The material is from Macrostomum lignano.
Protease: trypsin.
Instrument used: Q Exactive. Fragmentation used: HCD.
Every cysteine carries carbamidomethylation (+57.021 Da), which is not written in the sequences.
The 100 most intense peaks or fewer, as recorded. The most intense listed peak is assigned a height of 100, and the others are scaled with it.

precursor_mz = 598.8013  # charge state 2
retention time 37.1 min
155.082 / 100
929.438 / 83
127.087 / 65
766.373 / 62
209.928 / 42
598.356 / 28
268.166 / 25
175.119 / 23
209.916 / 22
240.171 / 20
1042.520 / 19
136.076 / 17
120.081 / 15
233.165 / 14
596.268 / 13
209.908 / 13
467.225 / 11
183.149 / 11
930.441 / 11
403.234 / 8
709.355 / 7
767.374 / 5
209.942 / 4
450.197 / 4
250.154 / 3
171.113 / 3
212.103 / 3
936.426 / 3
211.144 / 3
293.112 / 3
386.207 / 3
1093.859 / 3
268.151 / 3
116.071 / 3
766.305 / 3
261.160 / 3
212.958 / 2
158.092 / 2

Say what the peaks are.
- a2, 127.09
- Y immonium, 136.08
- b2, 155.08
- y1-NH3, 158.09
- internal GI, 171.11
- y1, 175.12
- internal PI-CO, 183.15
- internal PI, 211.14
- a3, 240.17
- b3-H2O, 250.15
- b3, 268.17
- internal EY, 293.11
- y3-NH3, 450.20
- y3, 467.23
- y4, 596.27
- y5, 709.36
- y6, 766.37
- y6 13C, 767.37
- y7, 929.44
- y7 13C, 930.44
- y8, 1042.52

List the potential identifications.
GPIYGIEYER (0.99)